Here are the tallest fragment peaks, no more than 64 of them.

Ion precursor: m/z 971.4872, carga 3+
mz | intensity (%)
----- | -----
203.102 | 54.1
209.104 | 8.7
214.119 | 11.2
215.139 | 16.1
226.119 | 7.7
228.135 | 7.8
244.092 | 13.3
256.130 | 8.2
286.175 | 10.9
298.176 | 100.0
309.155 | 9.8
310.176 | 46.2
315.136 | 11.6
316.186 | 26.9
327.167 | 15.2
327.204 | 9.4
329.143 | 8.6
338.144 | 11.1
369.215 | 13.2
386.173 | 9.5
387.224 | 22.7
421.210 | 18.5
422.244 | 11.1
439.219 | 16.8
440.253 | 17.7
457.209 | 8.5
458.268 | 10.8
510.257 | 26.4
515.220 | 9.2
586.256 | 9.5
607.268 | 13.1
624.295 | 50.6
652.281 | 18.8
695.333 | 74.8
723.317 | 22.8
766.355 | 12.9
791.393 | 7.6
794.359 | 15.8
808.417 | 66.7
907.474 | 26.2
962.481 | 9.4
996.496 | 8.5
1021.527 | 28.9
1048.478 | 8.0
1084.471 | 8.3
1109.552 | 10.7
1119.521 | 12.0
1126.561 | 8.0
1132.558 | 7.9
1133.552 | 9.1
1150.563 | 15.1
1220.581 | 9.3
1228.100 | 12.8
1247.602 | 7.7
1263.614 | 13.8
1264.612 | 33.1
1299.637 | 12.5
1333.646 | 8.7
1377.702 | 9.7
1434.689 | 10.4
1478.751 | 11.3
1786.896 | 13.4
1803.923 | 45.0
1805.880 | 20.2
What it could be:
1. TTLAAWQEAHPDITLNENVLANAEYK: secure
PTMs: none | Formula: C129H198N34O43 | Calculated mass: 2911.4352 Da | Precursor mass error: +1.6 ppm | Share of listed intensity explained: 78% | Backbone bonds with an ion: 17 of 25 | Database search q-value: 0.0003
Peak identities: b2 at 203.102, int AH at 209.104, int NV at 214.119, int TL at 215.139, int LN at 228.135, int NE at 244.092, int TLA at 286.175, b3-H2O at 298.176, y2 at 310.176, b3 at 316.186, int NVL at 327.204, int QEA at 329.143, int EAH at 338.144, b4-H2O at 369.215, b4 at 387.224, y3-H2O at 421.210, y3 at 439.219, b5-H2O at 440.253, b5 at 458.268, y4 at 510.257, y5-NH3 at 607.268, y5 at 624.295, y6 at 695.333, y7-NH3 at 791.393, y7 at 808.417, y8 at 907.474, y17-NH3²⁺ at 962.481, y9 at 1021.527, b10 at 1109.552, y20-NH3²⁺ at 1126.561, y10-H2O at 1132.558, y10-NH3 at 1133.552, y10 at 1150.563, y21²⁺ at 1228.100, y11-NH3 at 1247.602, y22²⁺ at 1263.614, y11 at 1264.612, y12 at 1377.702, b13 at 1434.689, y13 at 1478.751, y16-NH3 at 1786.896, y16 at 1803.923

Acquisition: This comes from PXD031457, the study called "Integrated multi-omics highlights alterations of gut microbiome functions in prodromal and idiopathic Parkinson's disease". Sample details: organism: human gut metagenome; material: feces. Cleavage enzyme: trypsin. Acquisition was done on Q Exactive HF.